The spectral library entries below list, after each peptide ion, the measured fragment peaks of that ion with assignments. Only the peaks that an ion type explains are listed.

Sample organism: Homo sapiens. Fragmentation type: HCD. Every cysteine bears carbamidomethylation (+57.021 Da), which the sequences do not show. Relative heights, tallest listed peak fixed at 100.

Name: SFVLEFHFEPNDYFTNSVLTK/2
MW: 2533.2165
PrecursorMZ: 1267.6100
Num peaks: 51
120.081 52 Imm-F
129.102 55 y1-H2O
130.086 26 y1-NH3
136.076 46 Imm-Y
147.113 38 y1
185.164 8 int. VL-CO
187.144 8 int. LT-CO
197.128 11 int. LT-H2O
207.113 22 a2
213.160 11 int. VL
215.139 20 int. LT
227.102 10 int. EP
235.106 40 b2
243.134 22 int. LE
248.160 40 y2
249.123 8 int. FT
285.136 16 int. FH
334.176 47 b3
361.244 42 y3
396.165 10 int. EFH-H2O
414.179 19 int. EFH
447.259 10 b4
460.313 19 y4
547.342 10 y5
558.289 24 b5-H2O
561.249 22 int. EFHF
576.304 31 b5
661.387 10 y6
723.362 21 b6
731.836 17 b12++
762.436 20 y7
832.438 33 a7
860.433 47 b7
909.502 20 y8
979.964 10 y16++
1007.493 49 b8
1037.967 8 b17++
1072.574 33 y9
1108.548 18 a9
1118.531 16 b9-H2O
1136.544 100 b9
1258.614 28 parent-H2O++
1398.691 74 y12
1462.667 23 b12
1527.733 22 y13
1528.743 23 y13 iso1
1625.721 21 b13
1657.767 9 y14-NH3
1674.795 46 y14
1772.802 18 b14
1811.862 27 y15
Confidence in the match: firm

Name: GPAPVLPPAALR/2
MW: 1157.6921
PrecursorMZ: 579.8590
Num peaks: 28
127.088 8 a2
141.103 2 int. PA-CO
155.083 16 b2
158.093 1 y1-NH3
169.098 2 int. PA
169.135 16 int. PV-CO
175.121 3 y1
197.130 32 int. PV
198.124 1 a3
208.110 2 b3-H2O
211.146 1 int. LP
226.121 10 b3
268.167 2 int. APV
288.207 2 y2
310.214 16 int. PVL
312.698 10 y6++
323.174 2 b4
369.240 2 y7++
422.243 4 b5
467.301 15 y9++
507.334 5 a6
527.332 8 y5
535.328 6 b6
624.388 100 y6
737.473 26 y7
836.544 7 y8
933.595 24 y9
1004.632 13 y10
Confidence in the match: firm

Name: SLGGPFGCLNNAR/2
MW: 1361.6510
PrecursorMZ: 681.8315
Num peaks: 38
120.081 22 Imm-F
127.087 9 int. GP-CO
133.043 4 Imm-C(cam)
143.118 5 int. LG-CO
155.082 12 int. GP
171.113 3 int. LG
173.129 78 a2
175.119 18 y1
183.113 3 b2-H2O
200.140 3 int. LN-CO
201.124 28 b2
212.103 19 int. GGP
217.134 25 int. PF-CO
228.134 4 int. LN
240.135 5 b3-H2O
245.129 9 int. PF
246.157 7 y2
258.144 8 b3
287.172 3 a4
297.157 3 b4-H2O
302.151 5 int. GPF
315.166 4 b4
359.172 5 int. GGPF
360.196 10 y3
457.216 3 y4-NH3
474.242 19 y4
524.753 38 y9++
553.263 9 y10++
587.327 22 y5
747.357 29 y6
787.348 5 y7-NH3
804.378 100 y7
951.446 43 y8
1031.475 3 y9-NH3
1048.500 33 y9
1105.521 12 y10
1145.515 3 y11-NH3
1162.544 52 y11
Confidence in the match: firm